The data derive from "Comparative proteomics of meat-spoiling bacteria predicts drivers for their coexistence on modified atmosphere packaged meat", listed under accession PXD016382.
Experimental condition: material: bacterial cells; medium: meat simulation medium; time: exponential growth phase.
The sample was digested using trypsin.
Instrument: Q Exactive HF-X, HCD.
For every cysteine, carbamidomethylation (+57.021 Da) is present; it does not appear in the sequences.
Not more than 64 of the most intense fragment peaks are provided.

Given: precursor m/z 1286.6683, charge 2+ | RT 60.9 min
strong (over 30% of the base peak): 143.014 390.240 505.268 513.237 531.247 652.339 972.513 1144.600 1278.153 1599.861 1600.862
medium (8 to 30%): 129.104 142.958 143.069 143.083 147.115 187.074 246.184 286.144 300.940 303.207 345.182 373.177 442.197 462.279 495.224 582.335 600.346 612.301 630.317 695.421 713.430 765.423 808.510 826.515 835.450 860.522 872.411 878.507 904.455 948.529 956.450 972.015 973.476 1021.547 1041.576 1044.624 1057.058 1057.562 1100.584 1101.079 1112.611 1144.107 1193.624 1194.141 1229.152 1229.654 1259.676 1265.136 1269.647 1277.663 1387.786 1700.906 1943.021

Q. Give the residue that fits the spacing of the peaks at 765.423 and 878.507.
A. The residue matching the gap of 113.084 is leucine or isoleucine (L/I), residue mass 113.084.

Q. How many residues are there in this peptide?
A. Length: 24 residues.

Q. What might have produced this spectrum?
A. DAVSSAVNQTPDKFAYLIFDSGVK (prob. 0.99)

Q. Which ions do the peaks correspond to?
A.
147.115 → y1 +K
246.184 → y2 +V
303.207 → y3 +G
390.240 → y4 +S
505.268 → y5 +D
652.339 → y6 +F
765.423 → y7 +I
878.507 → y8 +L
1041.576 → y9 +Y
1112.611 → y10 +A
1259.676 → y11 +F
1387.786 → y12 +K
1599.861 → y14 +PD
1700.906 → y15 +T
1943.021 → y17 +NQ
972.015 → y17++
1021.547 → y18++ +V
1057.058 → y19++ +A
1100.584 → y20++ +S
1144.107 → y21++ +S
1193.624 → y22++ +V
1229.152 → y23++ +A
187.074 → b2 +DA
286.144 → b3 +V
373.177 → b4 +S
531.247 → b6 +SA
630.317 → b7 +V
973.476 → b10 +NQT
904.455 → b17++
129.104 → y1-H2O
442.197 → b5-H2O
513.237 → b6-H2O
612.301 → b7-H2O
956.450 → b10-NH3
345.182 → a4
1277.663 → precursor-H2O++
1278.153 → precursor-NH3++
972.513 → y17++ isotope
1057.562 → y19++ isotope
1101.079 → y20++ isotope
1144.600 → y21++ isotope
1229.654 → y23++ isotope
1600.862 → y14 isotope

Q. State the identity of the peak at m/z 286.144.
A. The peak at m/z 286.144 is b3: the first 3 residues (DAV), charge 1+.

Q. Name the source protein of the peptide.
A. Flavocytochrome c (RAK27_07835, A0AAW9K2B2, Carnobacterium maltaromaticum), residues 340 to 363.

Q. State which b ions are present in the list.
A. b2, b3, b4, b6, b7, b10 and b17.